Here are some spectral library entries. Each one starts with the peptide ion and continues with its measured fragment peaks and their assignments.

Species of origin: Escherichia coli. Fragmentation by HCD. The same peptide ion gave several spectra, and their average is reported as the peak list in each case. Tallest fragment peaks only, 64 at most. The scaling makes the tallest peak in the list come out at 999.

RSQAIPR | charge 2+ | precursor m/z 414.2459
110.0716 87
112.0872 134 immonium R-NH3
115.0867 109
129.1024 197
140.0817 138
147.1128 171
157.0970 29
157.1083 125 y1-H2O
158.0922 82 y1-NH3
175.1191 316 y1
212.1394 60
227.1139 52 b2-NH3
244.1396 33 b2
255.1451 453 y2-NH3
272.1719 150 y2
396.7257 50
405.2387 159 parent-H2O^2
405.7329 999 parent-NH3^2
443.2365 170 b4
456.2943 72 y4
528.3253 235 a5
539.2944 107 b5-NH3
556.3205 376 b5
584.3532 80 y5
625.3794 36 a6
653.3731 77 b6
671.3829 276 y6
768.4362 107
Match probability: 99%

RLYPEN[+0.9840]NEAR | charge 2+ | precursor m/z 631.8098
102.0553 94 immonium E
110.0715 501
112.0871 117 immonium R-NH3
127.0866 284
129.1022 999
130.0863 368
133.0430 92
136.0756 124 immonium Y
141.0658 144
147.1126 655
157.1084 111 y1-H2O
158.0924 122 y1-NH3
171.1129 83
175.1188 531 y1
187.0711 129
199.1077 82
204.1342 85
216.1342 92
225.1710 143
226.1547 158
230.1498 113
235.1192 136
246.1560 549 y2
246.1812 178
248.1604 222
260.1967 97
272.1240 143
341.1921 98
345.2242 96
346.2269 130
357.2135 113
358.2162 152
386.2108 215
433.2559 125 b3
434.7178 85
450.2382 82
485.2791 110
488.7503 82
489.2422 406 y4
500.2772 406
522.9424 150
528.2044 132
538.7807 167
539.2748 130
622.3104 292
622.8084 304 parent-H2O^2
623.2972 626 parent-NH3^2
699.3423 86
761.3672 144
774.3774 350 b6
813.3812 154
814.3741 84
830.3664 159 y7
888.4226 84 b7
889.4544 85
944.4228 82
976.4940 123
987.4634 86
989.4634 114 a8
1008.4399 150
1015.4590 155
1017.4627 246 b8
1088.5013 95 b9
1106.5078 104 y9
Match probability: 99%

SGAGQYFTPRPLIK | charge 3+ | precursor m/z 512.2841
110.0715 394
117.0660 397 a2
120.0809 427 immonium F
129.1023 749 y1-H2O
130.0864 424 y1-NH3
136.0757 500 immonium Y
141.0657 110
141.1021 112
143.0812 56
143.1179 102
145.0607 999 b2
147.1127 541 y1
157.0970 71
157.1334 89
158.0923 61
159.0765 265
159.0912 154
169.0608 178
169.0968 135
169.1334 68
171.0764 268
171.1128 56
173.1284 58
175.1189 221
185.1285 57
185.1649 107
187.0710 113
187.0883 51
187.1076 55
187.1441 182 y3^2
197.1284 66
198.0873 76 b3-H2O
199.1805 117
201.1233 207
204.1341 116
211.1439 57 internal-PL
212.1026 134
213.1596 53
215.1390 108
216.0978 216 b3
221.1285 53 internal-FT-CO
242.1860 58 y2-H2O
247.1077 73
249.1232 51 internal-FT
257.1242 137 internal-AGQ
260.1966 136 y2
264.1338 56
283.1438 180 internal-YF-CO
304.1293 51
311.1387 93 internal-YF
349.1501 131 internal-GQY
362.2463 68 y6^2
412.7697 89 y7^2
433.7183 126
470.3331 67 y4
486.3039 108 y8^2
567.8370 186 y9^2
623.3549 124 y10-NH3^2
651.8629 66 y11-NH3^2
660.3726 273 y11^2
723.4873 512 y6
824.5349 342 y7
971.6040 360 y8
1134.6659 232 y9
Match probability: 99%

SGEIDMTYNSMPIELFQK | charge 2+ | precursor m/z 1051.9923
145.0607 275 b2
147.1127 95 y1
183.1491 108 internal-PI-CO
187.0713 131 internal-GE
197.1284 85
211.1439 93 internal-PI
215.1388 56
219.0796 56 internal-SM
229.1182 67 internal-ID
240.1339 43
246.1082 81 a3
247.0744 61 internal-DM
256.0924 56 b3-H2O
257.1605 113 y2-H2O
258.1443 181 y2-NH3
274.1030 999 b3
275.1710 156 y2
276.1339 120 internal-FQ
300.1549 58 internal-GEI
312.1193 111
330.1102 87 internal-DMT-H2O
340.1495 53 internal-EID-H2O
340.1862 291 internal-PIE
341.1850 73 internal-PIE isotope
348.1216 90 internal-DMT
358.1603 44 internal-EID
359.1928 90 a4
371.1192 58
387.1870 138 b4
389.1302 110
415.1822 51 internal-GEID
422.2394 394 y3
425.2033 58
453.2703 234 internal-PIEL
456.2085 59
466.1922 59 internal-TYNS
484.2034 151 b5-H2O
493.1747 44
502.2154 245 b5
520.1680 85
535.3235 328 y4
540.2319 108
572.3435 54
600.3393 115 internal-PIELF
615.2415 43 b6-H2O
621.2164 51
633.2538 70 b6
646.3557 47 y5-H2O
664.3661 286 y5
716.2911 87 b7-H2O
728.3978 93 internal-PIELFQ
734.3013 71 b7
856.4892 42 y7-H2O
857.4806 51 y7-NH3
874.5026 979 y7
879.3537 55 b8-H2O
1005.5435 184 y8
1092.5750 213 y9
1189.5927 59 y10-NH3
1206.6182 266 y10
1369.6821 248 y11
1470.7292 204 y12
1601.7662 69 y13
1716.7947 96 y14
Match probability: 99%

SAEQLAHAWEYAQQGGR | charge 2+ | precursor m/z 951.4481
101.0715 62 immonium Q
105.7138 56
105.7697 50
110.0718 137 immonium H
129.5015 40
131.0818 59 a2
144.7300 36
158.0926 38 y1-NH3
159.0767 148 b2
175.1193 102 y1
181.1086 56
201.0870 37 internal-AE
240.0981 104 internal-EQ-H2O
242.1500 50 internal-QL
258.1088 214 internal-EQ
280.1406 57 internal-AHA
288.1192 178 b3
289.1621 118 y3
305.1459 124
329.1458 49 internal-AEQ
353.1819 45
398.1671 51 b4-H2O
416.1778 287 b4
417.2208 97 y4
484.2403 51
487.2159 35
501.2670 77 a5
504.2534 51
511.2528 68 b5-H2O
512.2355 47 b5-NH3
529.2619 203 b5
545.2796 96 y5
555.2772 43
582.2898 73 b6-H2O
600.2988 183 b6
616.3168 162 y6
651.8025 245 y11^2
687.3232 72 y12^2
692.3354 42
709.3630 173 a7
719.3462 42 b7-H2O
737.3580 317 b7
743.8625 65 y13^2
779.3797 321 y7
798.8878 48
799.3828 109 y14-NH3^2
807.8922 55 y14^2
808.3949 389 b8
872.4135 73 y15^2
908.4228 349 y8
942.4412 96 parent-H2O^2
942.9386 167 parent-NH3^2
966.4765 38 a9
994.4736 91 b9
1094.5020 861 y9
1123.5183 111 b10
1165.5389 999 y10
1285.5713 42 y11-NH3
1286.5780 74 b11
1302.5981 842 y11
1357.6162 58 b12
1373.6348 569 y12
1486.7155 162 y13
1614.7596 39
Match probability: 99%

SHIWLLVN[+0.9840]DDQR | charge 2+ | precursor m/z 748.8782
120.0810 294
129.0655 64
129.1023 438
130.0858 177
136.0757 736
143.1176 89
147.1124 217
153.6259 77
157.1330 175
159.0910 137 immonium W
169.1336 67
171.1126 73
173.0919 67
173.1279 107
175.1185 354 y1
181.0971 205
185.1286 140
187.1440 77
197.1035 67 a2
197.1279 78
199.1804 147
201.1231 69
208.0710 95
210.0251 183
215.1380 99
225.0981 999 b2
225.1205 97
226.1192 104
228.1340 105
242.1498 65
244.0918 158
244.1668 91
259.0925 64
260.1962 113
261.1189 62
274.1155 64
276.1663 73
286.1482 64 y2-NH3
292.1280 179
301.1138 86
303.1765 484 y2
338.1821 567 b3
340.1971 62
383.2031 220
390.2145 63
418.2032 84 y3
477.2470 107
520.2554 64
524.2612 67 b4
533.2329 179 y4
567.7985 165
648.2585 112 y5
860.4128 189 y7
886.4648 79
887.4633 102
893.4244 96
963.4691 106
973.4936 158 y8
1075.5312 79
1159.5792 228 y9
1161.5674 103
1187.5814 105
1204.6083 99
1272.6539 128 y10
Match probability: 99%